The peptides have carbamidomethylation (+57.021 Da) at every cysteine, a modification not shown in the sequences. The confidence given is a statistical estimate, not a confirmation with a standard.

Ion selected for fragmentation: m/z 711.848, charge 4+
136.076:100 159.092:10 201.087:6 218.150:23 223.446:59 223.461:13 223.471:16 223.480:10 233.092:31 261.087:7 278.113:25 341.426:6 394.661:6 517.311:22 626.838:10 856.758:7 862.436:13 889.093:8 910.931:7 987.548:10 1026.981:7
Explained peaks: imm(Y) (136.076), b2 (278.113), y2 (218.150), y4 (517.311), y15++ (862.436), y10++ (626.838), imm(W) (159.092), y8 (987.548), b2-NH3 (261.087), internal-AE (201.087)
ID: YNTEDAEAVKAAEEAHQELLDWLAK [90%]
Modifications: none
Formula: C125H190N32O44
Intensity explained: 57%
Bonds covered: 6 of 24
Protein: Endo-1,3,1,4-beta-D-glucanase (KK1_004469, A0A151STR4)
Order taken from the database: Y1-N2, T3-K10, A11-A15, H16-Q17, E18-D21, W22-L23, A24-K25

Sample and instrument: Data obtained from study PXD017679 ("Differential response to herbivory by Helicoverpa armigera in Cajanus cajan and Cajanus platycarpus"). The specimen is from Cajanus cajan. The proteins were cleaved with trypsin. The instrument in this experiment was Q Exactive HF.